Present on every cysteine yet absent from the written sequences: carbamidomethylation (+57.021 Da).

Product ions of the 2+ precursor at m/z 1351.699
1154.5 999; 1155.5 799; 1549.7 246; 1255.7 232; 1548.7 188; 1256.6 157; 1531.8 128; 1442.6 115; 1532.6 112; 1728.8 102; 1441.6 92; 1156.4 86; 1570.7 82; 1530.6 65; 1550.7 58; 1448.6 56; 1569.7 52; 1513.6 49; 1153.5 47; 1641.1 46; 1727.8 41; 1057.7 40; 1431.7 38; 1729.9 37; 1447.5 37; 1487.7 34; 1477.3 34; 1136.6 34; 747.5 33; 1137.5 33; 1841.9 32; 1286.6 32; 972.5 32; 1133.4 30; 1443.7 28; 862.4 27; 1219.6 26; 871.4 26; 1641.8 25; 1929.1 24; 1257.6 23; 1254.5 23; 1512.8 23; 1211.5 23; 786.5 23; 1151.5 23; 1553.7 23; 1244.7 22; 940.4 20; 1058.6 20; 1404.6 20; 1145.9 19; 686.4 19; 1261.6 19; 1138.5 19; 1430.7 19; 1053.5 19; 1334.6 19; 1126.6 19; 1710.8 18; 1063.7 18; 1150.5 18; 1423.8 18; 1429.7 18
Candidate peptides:
#1 FTQVTPTSLSAQWTPPNVQLTGYR[Label:13C(6)15N(4)]: probable
PTMs: a heavy SILAC label on R24; Theoretical neutral mass: 2701.3739 Da; Backbone bonds with an ion: 6 of 23; Organism: Homo sapiens; Order not shown by the fragments: F1-S8, S10-A11, P15-R24
Peak annotations: 1154.5: y10; 1255.7: y11; 1441.6: y12; 1569.7: y13; 1727.8: y15; 862.4: b8; 1133.4: b11; 1261.6: b12; 1447.5: b13; 1548.7: b14; 1710.8: y15-NH3; 1530.6: b14-H2O; 1531.8: b14-NH3; 1155.5: y10 M+1; 1256.6: y11 M+1; 1532.6: b14-NH3 M+1

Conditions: Sample source (organism): Homo sapiens. SILAC-labelled (light/medium/heavy) RPE-1 cells lysed in NP40 buffer; GFP nanotrap immunoisolation; pooled beads eluted in LDS buffer; SDS-PAGE separation; LC-MS/MS on LTQ Orbitrap Velos. Experimental condition: strain: RPE-1; material: cell lysate; extract: GFP nanotrap immunoprecipitation; silac channels: GFP (light), GFP-SNX3 (medium), GFP-SNX12 (heavy). For digestion, trypsin was used. Fragmentation by CID; spectra measured on LTQ Orbitrap Velos. Fragment m/z values are accurate only to about 0.5.